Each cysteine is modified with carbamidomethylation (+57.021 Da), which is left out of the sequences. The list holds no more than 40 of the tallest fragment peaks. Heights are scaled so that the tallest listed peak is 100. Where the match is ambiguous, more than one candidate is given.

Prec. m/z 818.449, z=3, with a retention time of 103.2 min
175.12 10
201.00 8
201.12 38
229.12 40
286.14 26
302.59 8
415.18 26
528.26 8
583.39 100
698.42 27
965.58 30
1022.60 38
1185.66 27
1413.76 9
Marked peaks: y1 = 175.12, y5 = 583.39, y6 = 698.42, y9 = 965.58, y10 = 1022.60, y11 = 1185.66, y13 = 1413.76, b2 = 229.12, b3 = 286.14, b4 = 415.18, a2 = 201.12
Best hit: VEGEVLLDGKDLYGPGIDPVLVR
Confidence: 0.90
PTMs: none; Elemental formula: C111H181N27O35; Calculated monoisotopic mass: 2452.3213 Da; Intensity explained: 94%; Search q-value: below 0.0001; Source protein: Phosphate ABC transporter ATP-binding protein PstB (pstB, A0ACD4B3Y7); Residues the ladder does not order: V1-E2, V5-K10, D11-L12, P15-I17, P19-V22

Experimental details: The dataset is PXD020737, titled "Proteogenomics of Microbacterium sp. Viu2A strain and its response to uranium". Taxonomy: Microbacterium sp. Sample conditions: strain: Viu2A. The proteins were cleaved with trypsin. The experiment used Q Exactive HF as its mass spectrometer.